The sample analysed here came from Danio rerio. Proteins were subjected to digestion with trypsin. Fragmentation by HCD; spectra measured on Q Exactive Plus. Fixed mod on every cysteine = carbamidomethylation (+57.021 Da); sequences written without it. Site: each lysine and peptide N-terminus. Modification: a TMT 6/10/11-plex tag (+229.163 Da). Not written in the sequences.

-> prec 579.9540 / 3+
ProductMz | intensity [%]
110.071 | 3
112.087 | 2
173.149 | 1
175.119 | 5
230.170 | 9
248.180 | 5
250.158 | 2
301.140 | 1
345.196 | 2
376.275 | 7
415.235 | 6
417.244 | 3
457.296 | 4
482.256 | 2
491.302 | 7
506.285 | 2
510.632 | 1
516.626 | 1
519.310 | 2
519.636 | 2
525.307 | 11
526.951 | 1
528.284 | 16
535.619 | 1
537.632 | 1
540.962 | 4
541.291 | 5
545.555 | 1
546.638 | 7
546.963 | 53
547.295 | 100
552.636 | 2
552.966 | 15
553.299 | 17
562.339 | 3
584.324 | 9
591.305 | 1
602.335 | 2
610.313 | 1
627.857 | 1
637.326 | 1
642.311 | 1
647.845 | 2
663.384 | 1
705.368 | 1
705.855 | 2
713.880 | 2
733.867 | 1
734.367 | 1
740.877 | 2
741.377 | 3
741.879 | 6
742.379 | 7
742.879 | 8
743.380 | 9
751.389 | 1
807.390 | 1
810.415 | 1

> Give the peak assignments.
- immonium H, 110.071
- immonium R-NH3, 112.087
- whole tag, 230.170
- y_1, 376.275
- y_4(2+), 417.244
- b_2, 482.256
- y_2, 491.302
- prec-H3PO4(3+), 547.295
- b_4, 610.313
- y_9-H3PO4(2+), 637.326
- b_6-H3PO4, 807.390

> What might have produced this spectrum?
HDGAQS(+79.97)WRDK
Confidence in the match: very strong
Also possible: none found

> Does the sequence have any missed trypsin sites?
Total missed: 1 (after R8).

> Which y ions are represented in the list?
y1, y2 and y4.